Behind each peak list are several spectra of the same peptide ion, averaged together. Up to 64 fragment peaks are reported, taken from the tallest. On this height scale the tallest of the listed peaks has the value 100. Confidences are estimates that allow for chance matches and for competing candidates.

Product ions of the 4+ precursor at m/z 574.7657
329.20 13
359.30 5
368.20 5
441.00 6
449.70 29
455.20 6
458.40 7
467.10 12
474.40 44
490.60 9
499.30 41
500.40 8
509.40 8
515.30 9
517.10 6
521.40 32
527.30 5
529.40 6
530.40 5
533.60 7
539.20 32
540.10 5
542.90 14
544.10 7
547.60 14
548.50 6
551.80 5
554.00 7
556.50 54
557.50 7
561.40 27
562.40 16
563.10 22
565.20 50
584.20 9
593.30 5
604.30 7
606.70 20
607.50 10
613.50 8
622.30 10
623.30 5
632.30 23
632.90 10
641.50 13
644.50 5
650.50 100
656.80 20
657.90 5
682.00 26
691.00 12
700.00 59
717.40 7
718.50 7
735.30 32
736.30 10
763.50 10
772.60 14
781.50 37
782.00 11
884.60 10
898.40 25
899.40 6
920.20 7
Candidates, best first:
- HPNADSLYVSTIHC[+57.0215]GDAEGPR 0.99
Formula: C96H146N30O34S; Monoisotopic mass: 2295.0338 Da; Matched intensity: 55%; Bond coverage: 9 of 20; From protein: tRNA-aminoacylation cofactor arc1 (SPAC30C2.04, Q9P6K7); Taxon: Schizosaccharomyces pombe; Residues the ladder does not order: H1-S6, I12-D16, G19-R21
Fragment matches:
- y(3), 329.20
- b(7)++, 368.20
- b(8)++, 449.70
- y(4), 458.40
- y(13)+++, 467.10
- b(9)++, 499.30
- y(14)+++, 521.40
- y(5), 529.40
- b(10)++, 542.90
- y(10)++, 556.50
- b(11)++, 593.30
- b(6)-H2O, 604.30
- y(11)++, 606.70
- b(6), 622.30
- b(6) isotope, 623.30
- y(12)++, 650.50
- b(18)+++, 656.80
- y(13)-H2O++, 691.00
- y(13)++, 700.00
- b(7)-H2O, 717.40
- b(7), 735.30
- b(7) isotope, 736.30
- y(14)++, 781.50
- b(16)++, 884.60
- b(8), 898.40
- b(8) isotope, 899.40

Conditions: The biological source of the sample is Schizosaccharomyces pombe. The peptide ions were fragmented by CID. MS2 resolution: low (0.5 m/z tolerance).